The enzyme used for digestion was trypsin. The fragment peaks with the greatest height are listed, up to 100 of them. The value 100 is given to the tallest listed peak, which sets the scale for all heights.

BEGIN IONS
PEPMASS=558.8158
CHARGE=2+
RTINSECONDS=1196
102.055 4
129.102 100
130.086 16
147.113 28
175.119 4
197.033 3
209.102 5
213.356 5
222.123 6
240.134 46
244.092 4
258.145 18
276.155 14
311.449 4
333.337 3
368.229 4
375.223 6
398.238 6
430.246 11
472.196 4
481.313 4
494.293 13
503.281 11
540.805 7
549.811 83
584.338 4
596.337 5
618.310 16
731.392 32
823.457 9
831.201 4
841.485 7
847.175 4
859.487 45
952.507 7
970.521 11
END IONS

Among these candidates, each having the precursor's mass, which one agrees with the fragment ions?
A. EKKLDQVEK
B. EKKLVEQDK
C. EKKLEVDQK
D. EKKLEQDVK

Answer: A
A count of matched b and y ions gives 12 for A, 8 for B, 8 for C and 8 for D.

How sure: 99%
Annotated peaks:
- 147.113: y1
- 276.155: y2
- 375.223: y3
- 503.281: y4
- 618.310: y5
- 731.392: y6
- 859.487: y7
- 430.246: y7^2
- 494.293: y8^2
- 258.145: b2
- 841.485: b7
- 970.521: b8
- 129.102: y1-H2O
- 130.086: y1-NH3
- 240.134: b2-H2O
- 368.229: b3-H2O
- 481.313: b4-H2O
- 596.337: b5-H2O
- 823.457: b7-H2O
- 952.507: b8-H2O
- 102.055: a1
- 549.811: precursor-H2O^2
- 244.092: internal DQ